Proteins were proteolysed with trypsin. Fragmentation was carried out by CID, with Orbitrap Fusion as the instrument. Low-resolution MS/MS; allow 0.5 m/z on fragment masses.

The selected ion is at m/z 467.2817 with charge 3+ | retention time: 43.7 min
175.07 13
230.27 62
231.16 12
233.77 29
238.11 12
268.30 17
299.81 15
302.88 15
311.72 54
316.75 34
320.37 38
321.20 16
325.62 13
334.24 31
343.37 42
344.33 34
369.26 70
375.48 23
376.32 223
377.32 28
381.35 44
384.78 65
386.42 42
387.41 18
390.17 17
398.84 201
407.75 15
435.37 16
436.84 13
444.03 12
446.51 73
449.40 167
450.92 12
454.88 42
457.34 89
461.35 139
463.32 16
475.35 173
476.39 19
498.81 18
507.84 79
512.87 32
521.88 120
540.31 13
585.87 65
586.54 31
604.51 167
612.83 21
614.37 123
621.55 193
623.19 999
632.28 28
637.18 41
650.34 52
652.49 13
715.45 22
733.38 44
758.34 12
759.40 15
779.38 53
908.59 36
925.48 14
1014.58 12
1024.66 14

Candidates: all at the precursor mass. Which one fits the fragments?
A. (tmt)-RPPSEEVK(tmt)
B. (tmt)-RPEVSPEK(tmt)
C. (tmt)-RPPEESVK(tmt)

A, sequence (tmt)-RPPSEEVK(tmt). Matched b and y fragment ions: 15 for A, 7 for B and 10 for C.

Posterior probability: 0.99
Fragment assignments: 334.24 is b4^2; 376.32 is y1; 377.32 is y1 13C; 386.42 is b1; 398.84 is b5^2; 457.34 is y2-H2O; 461.35 is precursor-H2O^3; 475.35 is y2; 476.39 is y2 13C; 507.84 is y7^2; 512.87 is b7^2; 586.54 is y3-H2O; 604.51 is y3; 715.45 is y4-H2O; 733.38 is y4